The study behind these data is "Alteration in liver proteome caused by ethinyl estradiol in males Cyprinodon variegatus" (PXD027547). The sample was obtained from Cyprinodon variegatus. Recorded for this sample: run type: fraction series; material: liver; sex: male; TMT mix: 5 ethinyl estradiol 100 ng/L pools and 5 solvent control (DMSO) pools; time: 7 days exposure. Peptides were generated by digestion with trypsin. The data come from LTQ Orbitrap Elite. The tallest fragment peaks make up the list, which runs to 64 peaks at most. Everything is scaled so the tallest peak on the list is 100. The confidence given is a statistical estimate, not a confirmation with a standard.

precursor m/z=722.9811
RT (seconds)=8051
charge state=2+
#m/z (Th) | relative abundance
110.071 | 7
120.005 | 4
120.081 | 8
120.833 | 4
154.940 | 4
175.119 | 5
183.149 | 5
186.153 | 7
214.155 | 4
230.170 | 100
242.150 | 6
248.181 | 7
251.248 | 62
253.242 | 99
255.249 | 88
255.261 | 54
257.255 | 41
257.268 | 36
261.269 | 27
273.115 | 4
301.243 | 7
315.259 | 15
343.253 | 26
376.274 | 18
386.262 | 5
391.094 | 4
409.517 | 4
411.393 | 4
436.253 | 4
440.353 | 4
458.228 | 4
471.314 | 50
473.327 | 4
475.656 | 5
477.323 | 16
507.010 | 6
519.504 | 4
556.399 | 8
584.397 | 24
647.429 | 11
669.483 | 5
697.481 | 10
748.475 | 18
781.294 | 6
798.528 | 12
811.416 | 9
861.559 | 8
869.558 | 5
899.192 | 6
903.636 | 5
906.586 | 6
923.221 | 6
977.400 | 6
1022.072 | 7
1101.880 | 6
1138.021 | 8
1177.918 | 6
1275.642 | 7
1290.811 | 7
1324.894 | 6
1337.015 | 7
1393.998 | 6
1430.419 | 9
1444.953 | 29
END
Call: [TMT6plex]-LQLITAVTK[TMT6plex]
Confidence in the match: 99%
Modified residues: a TMT 6/10/11-plex tag on the N-terminus and a TMT 6/10/11-plex tag on K9
Calculated monoisotopic mass: 1443.9430 Da
Precursor error: +3.2 ppm
Cleavages seen: 8 of 8
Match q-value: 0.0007
Protein match: NADH-cytochrome b5 reductase (A0A3Q2D5K5)
Neutral mass: 1443.948 Da
Order taken from the database: none
Peak identities:
230.17 cleaved tag
315.26 a1
343.25 b1
376.27 y1
471.31 b2
477.32 y2
556.40 a3
584.40 b3
647.43 y4
669.48 a4
697.48 b4
748.48 y5
798.53 b5
861.56 y6
869.56 b6
1444.95 p